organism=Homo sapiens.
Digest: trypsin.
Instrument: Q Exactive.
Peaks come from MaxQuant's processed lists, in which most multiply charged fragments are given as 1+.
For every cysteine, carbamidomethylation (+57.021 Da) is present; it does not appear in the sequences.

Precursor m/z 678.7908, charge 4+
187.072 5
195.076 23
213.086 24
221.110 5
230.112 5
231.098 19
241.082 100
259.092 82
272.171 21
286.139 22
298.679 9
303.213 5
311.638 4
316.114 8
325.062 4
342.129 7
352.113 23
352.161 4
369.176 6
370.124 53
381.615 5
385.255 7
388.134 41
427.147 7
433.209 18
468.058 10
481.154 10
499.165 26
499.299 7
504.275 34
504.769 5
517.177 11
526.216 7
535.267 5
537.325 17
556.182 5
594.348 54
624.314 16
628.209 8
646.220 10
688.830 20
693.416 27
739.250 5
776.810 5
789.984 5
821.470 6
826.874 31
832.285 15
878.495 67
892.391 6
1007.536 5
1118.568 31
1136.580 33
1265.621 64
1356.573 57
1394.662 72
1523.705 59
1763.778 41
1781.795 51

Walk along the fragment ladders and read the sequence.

Precursor m/z 678.7908 at 4+ works out to 2711.134 Da neutral mass.

y series, C-terminal end first, starting from the mass of water plus a proton (19.018):
y2 303.213: +284.195 = a gap (could be K + R, in either order)
y4 537.325: +234.112 = a gap (could be A + Y, or F + S, or H + P, in either order)
y5 594.348: +57.023 = G
y6 693.416: +99.068 = V
y 821.470: +128.054 = a gap (could be Q, or A + G, in either order)
y 878.495: +57.025 = G
y 1007.536: +129.041 = E
y 1136.580: +129.044 = E
y 1265.621: +129.041 = E
y 1394.662: +129.041 = E
y 1523.705: +129.043 = E
y 1781.795: +258.090 = a gap consistent with E + E
Intact peptide (MH+) less the final y ion: 930.35 = a gap, left open

b series, N-terminal end first, starting from the mass of a proton (1.007):
b2 259.092: +258.085 = a gap consistent with E + E
b3 388.134: +129.042 = E
b4 517.177: +129.043 = E
b5 646.220: +129.043 = E
b 832.285: +186.065 = a gap (could be W, or A + D, or E + G, in either order)

Across the two ladders, b 832.285 to the complement of y 1781.795: 99.07 = V

So far the sequence reads [258.085 Da]EEE[186.065 Da]V[258.090 Da]EEEEEG[128.054 Da]VG[234.112 Da][284.195 Da], with masses in place of the unread parts.

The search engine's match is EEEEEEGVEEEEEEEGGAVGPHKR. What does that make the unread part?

258.085 = EE (calculated 258.085)
186.065 = EG (calculated 186.064)
258.090 = EE (calculated 258.085)
128.054 = GA (calculated 128.059)
234.112 = PH (calculated 234.112)
284.195 = KR (calculated 284.196)
Peptide mass: 2711.132 Da (calculated).

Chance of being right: 99%
Peaks accounted for:
187.072,internal EG
231.098,a2+
241.082,b2-H2O+
259.092,b2+
286.139,internal EGV
303.213,y2+
316.114,internal EEG
370.124,b3-H2O+
388.134,b3+
499.165,b4-H2O+
504.275,y10++
517.177,b4+
537.325,y4+
594.348,y5+
624.314,y12-H2O++
628.209,b5-H2O+
646.220,b5+
688.830,y13-H2O++
693.416,y6+
821.470,y8+
826.874,y15++
832.285,b7+
878.495,y9+
1007.536,y10+
1118.568,y11-H2O+
1136.580,y11+
1265.621,y12+
1356.573,p++
1394.662,y13+
1523.705,y14+
1763.778,y16-H2O+
1781.795,y16+